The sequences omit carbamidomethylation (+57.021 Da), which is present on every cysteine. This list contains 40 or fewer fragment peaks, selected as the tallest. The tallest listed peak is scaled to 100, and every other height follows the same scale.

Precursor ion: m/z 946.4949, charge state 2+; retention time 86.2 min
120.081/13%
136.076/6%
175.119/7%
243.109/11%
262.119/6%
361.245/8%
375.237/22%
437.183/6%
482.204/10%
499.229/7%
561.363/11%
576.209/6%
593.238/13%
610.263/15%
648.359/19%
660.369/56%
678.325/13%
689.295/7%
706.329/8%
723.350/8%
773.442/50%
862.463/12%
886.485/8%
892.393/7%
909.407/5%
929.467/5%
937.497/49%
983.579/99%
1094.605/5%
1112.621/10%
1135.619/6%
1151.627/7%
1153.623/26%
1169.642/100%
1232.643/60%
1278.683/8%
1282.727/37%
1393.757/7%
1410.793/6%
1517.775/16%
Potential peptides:
  YGFNQIGEPLPDTVTLK [99%]
Molecular formula: C87H134N20O27 | Mass error: +1.3 ppm | Bond coverage: 8 of 16 | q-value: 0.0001 | From protein: Omega-6 fatty acid desaturase (KIW84_040250, A0A9D4X867) | Organism: Pisum sativum | Precursor neutral mass: 1890.975 Da | Residues the ladder does not order: Y1-N4, P9-L10, P11-D12, T13-V14, T15-K17
Ions assigned:
120.081/13% [immonium F]
136.076/6% [immonium Y]
175.119/7% [?]
243.109/11% [internal-NQ]
262.119/6% [internal-FN]
361.245/8% [y3]
375.237/22% [?]
437.183/6% [?]
482.204/10% [b4]
499.229/7% [?]
561.363/11% [y5]
576.209/6% [?]
593.238/13% [b5-NH3]
610.263/15% [b5]
648.359/19% [?]
660.369/56% [?]
678.325/13% [?]
689.295/7% [?]
706.329/8% [?]
723.350/8% [b6]
773.442/50% [y7]
862.463/12% [?]
886.485/8% [?]
892.393/7% [b8-NH3]
909.407/5% [b8]
929.467/5% [?]
937.497/49% [prec-H2O²⁺]
983.579/99% [y9]
1094.605/5% [y10-H2O]
1112.621/10% [y10]
1135.619/6% [?]
1151.627/7% [y11-H2O]
1153.623/26% [?]
1169.642/100% [y11]
1232.643/60% [?]
1278.683/8% [?]
1282.727/37% [y12]
1393.757/7% [y13-NH3]
1410.793/6% [y13]
1517.775/16% [?]

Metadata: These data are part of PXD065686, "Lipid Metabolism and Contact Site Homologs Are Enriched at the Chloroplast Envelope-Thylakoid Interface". The biological source of the sample is Lathyrus oleraceus. Sample details: material: chloroplast membrane fraction; extract: sucrose gradient membrane fraction, in-gel tryptic digest. Digested with trypsin. The data come from Orbitrap Eclipse.